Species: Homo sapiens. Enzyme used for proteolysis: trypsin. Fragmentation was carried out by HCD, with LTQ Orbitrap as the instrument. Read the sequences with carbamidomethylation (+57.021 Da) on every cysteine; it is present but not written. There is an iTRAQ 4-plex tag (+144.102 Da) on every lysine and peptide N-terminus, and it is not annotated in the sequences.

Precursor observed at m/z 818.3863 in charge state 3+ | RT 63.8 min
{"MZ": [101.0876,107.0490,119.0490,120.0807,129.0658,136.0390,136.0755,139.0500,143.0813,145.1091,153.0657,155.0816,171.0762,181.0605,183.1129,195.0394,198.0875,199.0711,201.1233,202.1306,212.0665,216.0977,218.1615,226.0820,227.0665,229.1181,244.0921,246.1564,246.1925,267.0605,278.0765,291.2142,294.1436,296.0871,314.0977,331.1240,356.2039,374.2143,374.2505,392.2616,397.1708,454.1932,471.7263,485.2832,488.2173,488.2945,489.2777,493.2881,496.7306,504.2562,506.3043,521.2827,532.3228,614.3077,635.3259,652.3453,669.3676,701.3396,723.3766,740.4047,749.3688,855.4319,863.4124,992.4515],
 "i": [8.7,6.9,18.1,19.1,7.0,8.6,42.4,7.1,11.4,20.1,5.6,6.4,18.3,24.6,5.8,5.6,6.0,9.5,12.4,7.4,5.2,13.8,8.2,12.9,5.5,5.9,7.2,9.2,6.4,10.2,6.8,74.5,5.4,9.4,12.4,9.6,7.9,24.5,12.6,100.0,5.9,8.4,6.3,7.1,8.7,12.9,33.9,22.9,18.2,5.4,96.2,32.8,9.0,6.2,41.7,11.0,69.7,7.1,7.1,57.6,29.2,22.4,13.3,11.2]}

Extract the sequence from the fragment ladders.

The 3+ precursor at m/z 818.3863 corresponds to a neutral mass of 2452.137 Da.

The y-ion series, read from the C-terminus, with a start of 19.018 (water plus a proton):
y1 291.2142: +272.1964 = K(+144.10)
y2 392.2616: +101.0474 = T
y3 506.3043: +114.0427 = N
y4 669.3676: +163.0633 = Y
y5 740.4047: +71.0371 = A
y6 855.4319: +115.0272 = D
What remains between the final y ion and the whole peptide (MH+)? 1597.71 = a gap, left open

b ions, from the N-terminus, starting at a proton (1.007):
b1 246.1564: +245.1491 = T with the terminal +144.10
b2 374.2143: +128.0579 = Q
b3 521.2827: +147.0684 = F
b4 635.3259: +114.0432 = N
b5 749.3688: +114.0429 = N
b6 863.4124: +114.0436 = N
b7 992.4515: +129.0391 = E

Between the cleavages of b 992.4515 and y 855.4319, by the precursor mass: 606.27 = a gap, left open

These steps get as far as TQFNNNE<gap 606.27>DAYNTK, leaving the gaps open.

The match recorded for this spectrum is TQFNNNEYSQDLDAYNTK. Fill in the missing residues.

606.27 = YSQDL (calculated 606.265)
Total: 2452.139 Da calculated, 2452.137 Da from the precursor.

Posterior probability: 99%
Marked peaks: 392.2616 [y2]; 506.3043 [y3]; 291.2142 [y1]; 669.3676 [y4]; 740.4047 [y5]; 136.0755 [immonium Y]; 635.3259 [b4]; 489.2777 [y3-NH3]; 521.2827 [b3]; 749.3688 [b5]; 374.2143 [b2]; 493.2881 [a3]; 855.4319 [y6]; 145.1091 [intact tag]; 120.0807 [immonium F]; 216.0977 [int SQ]; 863.4124 [b6]; 226.0820 [int NE-H2O]; 488.2945 [y3-H2O]; 374.2505 [y2-H2O]; 201.1233 [int DL-CO]; 992.4515 [b7]; 652.3453 [y4-NH3]; 331.1240 [int SQD]; 246.1564 [b1]; 218.1615 [a1]; 356.2039 [b2-H2O]; 244.0921 [int NE]; 723.3766 [y5-NH3]; 198.0875 [int SQ-H2O]; 229.1181 [int DL]; 504.2562 [b3-NH3]